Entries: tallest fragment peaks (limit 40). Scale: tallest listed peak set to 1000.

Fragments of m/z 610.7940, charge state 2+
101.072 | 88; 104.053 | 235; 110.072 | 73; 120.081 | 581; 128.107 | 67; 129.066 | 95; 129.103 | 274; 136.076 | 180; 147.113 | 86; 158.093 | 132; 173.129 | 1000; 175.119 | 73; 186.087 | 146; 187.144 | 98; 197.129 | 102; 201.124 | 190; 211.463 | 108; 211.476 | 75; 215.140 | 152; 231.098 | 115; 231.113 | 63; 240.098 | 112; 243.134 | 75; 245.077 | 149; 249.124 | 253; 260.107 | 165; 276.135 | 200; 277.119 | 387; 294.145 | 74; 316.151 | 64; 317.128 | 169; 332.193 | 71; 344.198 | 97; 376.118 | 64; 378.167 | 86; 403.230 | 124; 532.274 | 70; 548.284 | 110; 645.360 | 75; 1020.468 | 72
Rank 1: SIDEMIEAGQK
Conf.: near certain
Modified residues: none | Elemental formula: C50H85N13O20S | Theoretical neutral mass: 1219.5755 Da | Precursor mass error: -1.6 ppm | Measured neutral mass: 1219.573 Da | Order not shown by the fragments: S1-I2, E4-M5, G9-Q10
Assignments: 101.072 Q immonium | 104.053 M immonium | 129.103 y1-H2O | 147.113 y1 | 173.129 a2 | 201.124 b2 | 316.151 b3 | 332.193 y3 | 376.118 int(DEM) | 403.230 y4 | 532.274 y5 | 645.360 y6 | 1020.468 y9

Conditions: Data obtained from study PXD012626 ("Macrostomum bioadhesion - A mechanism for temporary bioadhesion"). Sample origin: Macrostomum lignano. Sample conditions: strain: DV1. Protease for the digest: trypsin. Acquisition: HCD on Q Exactive.